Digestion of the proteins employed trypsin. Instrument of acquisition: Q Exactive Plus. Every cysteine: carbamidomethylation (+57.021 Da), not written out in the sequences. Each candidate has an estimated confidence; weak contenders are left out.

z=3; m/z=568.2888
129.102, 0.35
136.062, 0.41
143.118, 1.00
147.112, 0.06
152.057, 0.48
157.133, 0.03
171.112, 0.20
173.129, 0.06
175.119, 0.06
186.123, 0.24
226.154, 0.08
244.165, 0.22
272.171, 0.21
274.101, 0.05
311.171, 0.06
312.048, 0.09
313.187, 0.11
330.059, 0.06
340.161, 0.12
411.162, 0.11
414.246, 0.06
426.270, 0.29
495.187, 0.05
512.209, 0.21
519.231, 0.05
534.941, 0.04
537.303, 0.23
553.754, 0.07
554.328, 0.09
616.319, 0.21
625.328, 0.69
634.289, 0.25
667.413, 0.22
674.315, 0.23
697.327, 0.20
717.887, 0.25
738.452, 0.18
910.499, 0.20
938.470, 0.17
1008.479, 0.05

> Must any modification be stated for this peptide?
Yes. Modification entry: phosphorylation on S15.

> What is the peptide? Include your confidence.
GLGKPGGQGDAIQLS(ph)PK (prob. 99%)

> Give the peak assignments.
y1+ +K (147.112) | y2+ +P (244.165) | y3+ +S(ph) (411.162) | y9+ (1008.479) | y13++ (674.315) | b2+ +GL (171.112) | b11+ (938.470) | y1-H2O+ (129.102) | y2-H2O+ (226.154) | y3-H3PO4+ (313.187) | y4-H3PO4+ (426.270) | y5-H3PO4+ (554.328) | y5-H2O+ (634.289) | y6-H3PO4+ (667.413) | y7-H3PO4+ (738.452) | y9-H3PO4+ (910.499) | y13-H3PO4++ (625.328) | y15-H3PO4++ (717.887) | a2+ (143.118) | GK internal (186.123) | PGGQ internal (340.161) | PGGQGD internal (512.209)

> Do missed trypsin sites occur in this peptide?
It has none.

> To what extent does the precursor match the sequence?
Taking 568.2890 as the calculated m/z, the error equals -0.3 ppm.

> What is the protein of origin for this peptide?
Rho guanine nucleotide exchange factor 16 (ARHGEF16, Q5VV41), residues 160 to 176.